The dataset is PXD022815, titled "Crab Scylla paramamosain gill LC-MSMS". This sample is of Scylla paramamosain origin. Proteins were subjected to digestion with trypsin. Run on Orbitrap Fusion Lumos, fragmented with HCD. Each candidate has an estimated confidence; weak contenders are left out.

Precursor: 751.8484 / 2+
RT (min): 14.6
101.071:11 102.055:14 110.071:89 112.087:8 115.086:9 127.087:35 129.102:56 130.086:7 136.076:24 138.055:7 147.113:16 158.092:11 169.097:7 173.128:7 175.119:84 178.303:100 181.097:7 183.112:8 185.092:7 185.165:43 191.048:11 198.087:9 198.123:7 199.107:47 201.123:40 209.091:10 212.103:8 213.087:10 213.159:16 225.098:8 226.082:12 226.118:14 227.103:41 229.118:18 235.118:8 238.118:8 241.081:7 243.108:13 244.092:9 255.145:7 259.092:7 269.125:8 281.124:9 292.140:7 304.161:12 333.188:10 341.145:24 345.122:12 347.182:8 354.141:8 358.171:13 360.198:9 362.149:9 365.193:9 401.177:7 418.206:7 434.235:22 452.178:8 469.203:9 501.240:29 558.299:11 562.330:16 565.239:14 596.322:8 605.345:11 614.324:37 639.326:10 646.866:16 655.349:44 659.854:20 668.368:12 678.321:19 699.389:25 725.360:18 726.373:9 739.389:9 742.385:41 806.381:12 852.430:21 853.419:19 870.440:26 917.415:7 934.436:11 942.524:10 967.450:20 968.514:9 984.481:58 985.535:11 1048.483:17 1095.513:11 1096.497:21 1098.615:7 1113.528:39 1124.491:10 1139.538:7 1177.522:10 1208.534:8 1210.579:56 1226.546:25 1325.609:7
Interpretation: VEPENQQLM(+15.99)NER
Estimated probability: 0.90
Lower-ranked matches: -
Modifications: oxidation on M9; Molecular formula: C60H99N19O24S; Explained intensity: 32%; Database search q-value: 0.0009; Measured neutral mass: 1501.682 Da; Order not shown by the fragments: V1-E2
Explained peaks: imm Q at 101.071 | imm E at 102.055 | imm R-NH3 at 112.087 | y1-NH3+ at 158.092 | y1+ at 175.119 | a2+ at 201.123 | b2+ at 229.118 | y2+ at 304.161 | y3-NH3+ at 401.177 | y3+ at 418.206 | y4-CH4SO+ at 501.240 | y4+ at 565.239 | y5-CH4SO+ at 614.324 | y5+ at 678.321 | y6-CH4SO+ at 742.385 | y6+ at 806.381 | y7-CH4SO+ at 870.440 | y7-NH3+ at 917.415 | y7+ at 934.436 | y8-CH4SO+ at 984.481 | y8+ at 1048.483 | y9-CH4SO+ at 1113.528 | y9+ at 1177.522 | y10-CH4SO+ at 1210.579